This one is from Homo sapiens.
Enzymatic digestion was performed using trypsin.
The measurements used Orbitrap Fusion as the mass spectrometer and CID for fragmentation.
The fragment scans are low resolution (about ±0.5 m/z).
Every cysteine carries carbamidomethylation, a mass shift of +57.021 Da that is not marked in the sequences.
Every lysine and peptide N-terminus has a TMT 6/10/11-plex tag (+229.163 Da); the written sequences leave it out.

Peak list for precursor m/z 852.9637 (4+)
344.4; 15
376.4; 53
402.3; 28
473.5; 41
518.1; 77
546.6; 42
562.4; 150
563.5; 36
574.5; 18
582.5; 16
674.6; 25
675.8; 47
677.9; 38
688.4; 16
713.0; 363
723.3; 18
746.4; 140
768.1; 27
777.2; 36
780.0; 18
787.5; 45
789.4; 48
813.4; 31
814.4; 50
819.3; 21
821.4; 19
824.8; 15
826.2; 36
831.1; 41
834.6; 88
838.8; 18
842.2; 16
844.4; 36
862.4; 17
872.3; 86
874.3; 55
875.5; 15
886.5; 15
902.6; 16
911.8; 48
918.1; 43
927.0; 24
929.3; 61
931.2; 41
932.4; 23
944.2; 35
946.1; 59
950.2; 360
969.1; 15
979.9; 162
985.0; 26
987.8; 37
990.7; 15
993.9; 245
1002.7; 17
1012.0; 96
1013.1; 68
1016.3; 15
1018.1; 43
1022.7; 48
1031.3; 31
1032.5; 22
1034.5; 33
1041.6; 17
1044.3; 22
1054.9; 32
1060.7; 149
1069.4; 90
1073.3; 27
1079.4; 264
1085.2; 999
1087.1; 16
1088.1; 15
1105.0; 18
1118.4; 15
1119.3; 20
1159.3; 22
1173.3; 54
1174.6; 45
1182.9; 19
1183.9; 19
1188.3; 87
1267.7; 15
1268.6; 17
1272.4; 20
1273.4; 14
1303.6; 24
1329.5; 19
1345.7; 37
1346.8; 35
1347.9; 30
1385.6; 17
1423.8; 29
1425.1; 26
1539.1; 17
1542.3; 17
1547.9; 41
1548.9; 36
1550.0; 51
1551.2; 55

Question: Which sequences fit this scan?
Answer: NETGGGEGIEVLKNEPYEKDGEK
How sure: 99%

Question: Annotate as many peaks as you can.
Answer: y1 = 376.4; y3 = 562.4; y3 13C = 563.5; y13(3+) = 746.4; b13(2+) = 872.3; b7 = 874.3; b7 13C = 875.5; b14(2+) = 929.3; b20(3+) = 950.2; y21(3+) = 979.9; b15(2+) = 993.9; b22(3+) = 1012.0; y5 = 1034.5; y12(2+) = 1069.4; b18(2+) = 1188.3; y8 = 1423.8

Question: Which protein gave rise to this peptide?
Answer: Phosphatidylinositol transfer protein beta isoform (PITPNB, P48739), residues 32 to 54.

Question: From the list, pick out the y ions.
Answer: y1, y3, y5, y8, y12, y13 and y21.